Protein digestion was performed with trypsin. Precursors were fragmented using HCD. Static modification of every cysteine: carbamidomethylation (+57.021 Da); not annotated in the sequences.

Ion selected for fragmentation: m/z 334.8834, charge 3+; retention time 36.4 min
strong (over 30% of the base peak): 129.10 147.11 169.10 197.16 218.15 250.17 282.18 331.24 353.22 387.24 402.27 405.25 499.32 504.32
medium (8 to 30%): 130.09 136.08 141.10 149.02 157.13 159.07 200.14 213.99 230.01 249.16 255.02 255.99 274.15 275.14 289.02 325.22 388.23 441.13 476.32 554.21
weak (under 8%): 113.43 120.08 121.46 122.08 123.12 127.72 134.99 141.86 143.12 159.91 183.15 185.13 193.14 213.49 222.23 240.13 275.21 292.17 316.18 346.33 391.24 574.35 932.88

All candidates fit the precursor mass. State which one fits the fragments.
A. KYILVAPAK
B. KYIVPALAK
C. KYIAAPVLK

B. b and y ions matched to peaks: 4 for A, 9 for B and 3 for C.

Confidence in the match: near certain
Identified fragments: 129.10 [y1-H2O+] | 130.09 [y1-NH3+] | 136.08 [imm Y] | 141.10 [int. PA-CO] | 147.11 [y1+] | 157.13 [int. AL-CO] | 169.10 [int. PA] | 185.13 [int. AL] | 200.14 [y2-H2O+] | 218.15 [y2+] | 250.17 [y5++] | 274.15 [b2-H2O+] | 275.14 [b2-NH3+] | 282.18 [int. PAL] | 292.17 [b2+] | 331.24 [y3+] | 353.22 [int. PALA] | 387.24 [b3-H2O+] | 402.27 [y4+] | 405.25 [b3+] | 476.32 [a4+] | 499.32 [y5+] | 504.32 [b4+]